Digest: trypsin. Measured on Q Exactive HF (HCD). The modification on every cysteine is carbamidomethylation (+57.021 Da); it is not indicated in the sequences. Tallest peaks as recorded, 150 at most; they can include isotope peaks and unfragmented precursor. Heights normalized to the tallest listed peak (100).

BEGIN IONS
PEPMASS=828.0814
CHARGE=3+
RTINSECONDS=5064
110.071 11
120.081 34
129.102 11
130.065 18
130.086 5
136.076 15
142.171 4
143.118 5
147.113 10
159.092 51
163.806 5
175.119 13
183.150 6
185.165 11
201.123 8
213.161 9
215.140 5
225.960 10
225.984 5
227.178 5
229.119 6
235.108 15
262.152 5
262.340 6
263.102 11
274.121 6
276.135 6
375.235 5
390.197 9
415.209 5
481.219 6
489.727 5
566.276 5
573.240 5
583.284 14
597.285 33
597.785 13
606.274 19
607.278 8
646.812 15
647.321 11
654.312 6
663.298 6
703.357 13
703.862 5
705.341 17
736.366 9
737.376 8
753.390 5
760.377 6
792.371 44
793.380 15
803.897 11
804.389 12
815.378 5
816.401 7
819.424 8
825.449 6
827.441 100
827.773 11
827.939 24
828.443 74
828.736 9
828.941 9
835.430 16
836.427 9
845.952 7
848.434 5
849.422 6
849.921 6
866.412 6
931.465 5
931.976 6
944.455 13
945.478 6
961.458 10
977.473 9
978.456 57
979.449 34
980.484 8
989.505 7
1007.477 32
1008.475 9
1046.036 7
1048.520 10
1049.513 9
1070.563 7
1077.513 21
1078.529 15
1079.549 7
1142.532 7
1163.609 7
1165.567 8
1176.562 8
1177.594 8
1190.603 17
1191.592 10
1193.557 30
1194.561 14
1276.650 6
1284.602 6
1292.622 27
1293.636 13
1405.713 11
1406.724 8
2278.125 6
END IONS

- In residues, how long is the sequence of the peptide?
  The peptide is 21 residues long.

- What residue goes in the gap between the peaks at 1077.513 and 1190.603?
  gap=113.090; residue=leucine or isoleucine (L/I); residue mass=113.084

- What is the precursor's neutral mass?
  By the relation M = (m/z − 1.00728) × 3, M is 2481.222 Da.

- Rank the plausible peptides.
  DELHQIVGDWVLVWSVTDNEK 0.99

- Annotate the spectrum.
  - y1, 147.113
- y3, 390.197
- y5, 606.274
- y6, 705.341
- y7, 792.371
- y8, 978.456
- y8^2, 489.727
- y9, 1077.513
- y10, 1190.603
- b6, 736.366
- b7, 835.430
- b9, 1007.477
- b10, 1193.557
- b10^2, 597.285
- b11, 1292.622
- b11^2, 646.812
- b12, 1405.713
- b12^2, 703.357
- b17^2, 989.505
- y1-H2O, 129.102
- y1-NH3, 130.086
- y2-NH3^2, 130.065
- y8-NH3^2, 481.219
- a10, 1165.567
- int(IV-CO), 185.165
- int(VT), 201.123
- int(IV), 213.161
- immonium H, 110.071
- immonium W, 159.092
- b10^2 isotope, 597.785
- y5 isotope, 607.278
- b12^2 isotope, 703.862
- b6 isotope, 737.376
- y7 isotope, 793.380
- b7 isotope, 836.427
- b9 isotope, 1008.475
- b10 isotope, 1194.561
- b11 isotope, 1293.636
- b12 isotope, 1406.724
Likely also present: INCGQIEEVIFQAECELALSR [z=3] - y1 175.119, y2 262.152, y3 375.235, b5 573.240, y8 977.473, y10 1176.562